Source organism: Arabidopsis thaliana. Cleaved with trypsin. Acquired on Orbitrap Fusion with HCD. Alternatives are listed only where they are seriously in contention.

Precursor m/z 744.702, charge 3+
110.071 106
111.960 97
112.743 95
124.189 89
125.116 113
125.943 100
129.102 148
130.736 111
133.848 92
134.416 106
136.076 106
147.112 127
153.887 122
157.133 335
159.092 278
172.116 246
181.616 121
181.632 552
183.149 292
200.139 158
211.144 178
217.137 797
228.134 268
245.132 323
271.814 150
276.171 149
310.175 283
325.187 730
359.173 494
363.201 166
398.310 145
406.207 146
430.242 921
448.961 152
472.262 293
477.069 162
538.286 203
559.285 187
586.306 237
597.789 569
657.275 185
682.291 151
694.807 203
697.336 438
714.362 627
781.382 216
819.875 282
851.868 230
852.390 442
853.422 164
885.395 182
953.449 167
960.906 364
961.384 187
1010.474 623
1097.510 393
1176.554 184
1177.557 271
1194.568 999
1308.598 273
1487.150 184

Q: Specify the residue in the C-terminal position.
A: Lysine [K].

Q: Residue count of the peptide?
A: Residue count: 20.

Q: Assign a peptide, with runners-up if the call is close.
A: MLNLNQPLNPSGTANEEVYK
Est. probability: 99%
Other candidates: none found

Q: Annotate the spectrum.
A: 129.10 [y(1)-H2O], 136.08 [immonium Y], 147.11 [y(1)], 183.15 [int PL-CO], 200.14 [int LN-CO], 211.14 [int PL], 217.14 [a(2)], 228.13 [int LN], 245.13 [b(2)], 310.18 [y(2)], 325.19 [int PLN], 359.17 [b(3)], 472.26 [b(4)], 538.29 [y(4)], 586.31 [b(5)], 597.79 [y(11) 2+], 697.34 [b(6)-NH3], 714.36 [b(6)], 781.38 [y(6)], 953.45 [y(8)], 1010.47 [y(9)], 1097.51 [y(10)], 1176.55 [y(11)-H2O], 1177.56 [y(11)-NH3], 1194.57 [y(11)], 1308.60 [y(12)]

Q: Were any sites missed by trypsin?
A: Missed sites: 0.

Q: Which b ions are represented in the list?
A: b2, b3, b4, b5 and b6.

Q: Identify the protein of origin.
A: SEC1 family transport protein SLY1 (SLY1, Q9SL48), residues 16 to 35; the same sequence is also encoded elsewhere (other genes: 1).

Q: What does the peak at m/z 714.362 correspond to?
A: The identity of the m/z 714.362 peak is b(6): the first 6 residues (MLNLNQ), charge 1+.